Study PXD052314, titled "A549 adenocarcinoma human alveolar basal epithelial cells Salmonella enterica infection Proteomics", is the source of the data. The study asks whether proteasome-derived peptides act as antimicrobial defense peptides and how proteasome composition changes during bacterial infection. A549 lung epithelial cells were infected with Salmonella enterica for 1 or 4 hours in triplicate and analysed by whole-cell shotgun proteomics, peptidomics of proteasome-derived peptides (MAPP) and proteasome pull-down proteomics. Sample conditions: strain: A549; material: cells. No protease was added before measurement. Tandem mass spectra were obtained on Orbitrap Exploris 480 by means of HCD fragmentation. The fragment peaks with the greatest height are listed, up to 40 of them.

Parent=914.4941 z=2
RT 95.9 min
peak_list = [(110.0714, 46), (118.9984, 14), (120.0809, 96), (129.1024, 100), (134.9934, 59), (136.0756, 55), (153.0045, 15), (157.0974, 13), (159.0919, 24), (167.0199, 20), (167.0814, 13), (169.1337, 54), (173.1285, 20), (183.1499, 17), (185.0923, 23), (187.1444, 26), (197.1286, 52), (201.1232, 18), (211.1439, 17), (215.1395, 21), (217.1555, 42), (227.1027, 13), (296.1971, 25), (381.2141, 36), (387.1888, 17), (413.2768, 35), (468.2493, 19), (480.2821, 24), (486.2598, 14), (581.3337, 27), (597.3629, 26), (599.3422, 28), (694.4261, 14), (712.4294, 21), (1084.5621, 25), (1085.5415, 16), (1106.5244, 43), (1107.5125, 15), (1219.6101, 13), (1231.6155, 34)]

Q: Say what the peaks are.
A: imm. F = 120.0809, int(PS-CO) = 157.0974, int(PS-H2O) = 167.0814, int(PS) = 185.0923, a2 = 187.1444, b2-H2O = 197.1286, b2 = 215.1395, y2 = 217.1555, int(PVV) = 296.1971, int(PSPV) = 381.2141, b4 = 387.1888, y4 = 413.2768, b5-H2O = 468.2493, int(PSPVV) = 480.2821, b5 = 486.2598, b6-H2O = 581.3337, y6 = 597.3629, b6 = 599.3422, b7 = 712.4294, b10 = 1084.5621, b11 = 1231.6155

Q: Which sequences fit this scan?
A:
#1 TLGDVLIEDQFPSPVVV 0.99